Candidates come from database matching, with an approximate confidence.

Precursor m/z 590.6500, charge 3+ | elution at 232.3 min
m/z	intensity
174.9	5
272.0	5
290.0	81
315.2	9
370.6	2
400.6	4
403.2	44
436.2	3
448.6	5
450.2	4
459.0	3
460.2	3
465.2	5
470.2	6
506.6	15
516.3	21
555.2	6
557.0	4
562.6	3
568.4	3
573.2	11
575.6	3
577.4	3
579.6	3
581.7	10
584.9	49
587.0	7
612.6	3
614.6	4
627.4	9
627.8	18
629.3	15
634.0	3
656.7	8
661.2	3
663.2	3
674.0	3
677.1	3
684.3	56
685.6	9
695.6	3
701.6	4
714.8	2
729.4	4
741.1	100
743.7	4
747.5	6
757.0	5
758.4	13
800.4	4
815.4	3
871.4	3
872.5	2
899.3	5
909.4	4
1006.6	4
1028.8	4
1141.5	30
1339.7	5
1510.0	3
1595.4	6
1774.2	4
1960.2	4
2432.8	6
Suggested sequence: NSEQIGEIVGAVVRIAD (confidence 0.75) / NSEQGIEIVGAVVRIAD (confidence 0.10) / something unlisted (confidence 0.15)
Matched peaks (best match):
573.2  y5
800.4  y8
400.6  y8^2+
450.2  y9^2+
506.6  y10^2+
1141.5  y11
656.7  y13^2+
459.0  b4
629.3  b6
315.2  b6^2+
758.4  b7
871.4  b8
436.2  b8^2+
584.9  p-H2O^3+

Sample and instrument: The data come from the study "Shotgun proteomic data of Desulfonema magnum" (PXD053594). Derived from Desulfonema magnum str. Montpellier. The sample: material: cells; medium: malate; extract: whole-cell lysate, in-solution tryptic digest (shotgun). Cleavage enzyme: trypsin. Note that the instrument was Bruker Daltonics amaZon series. MS2 resolution: low (0.5 m/z tolerance).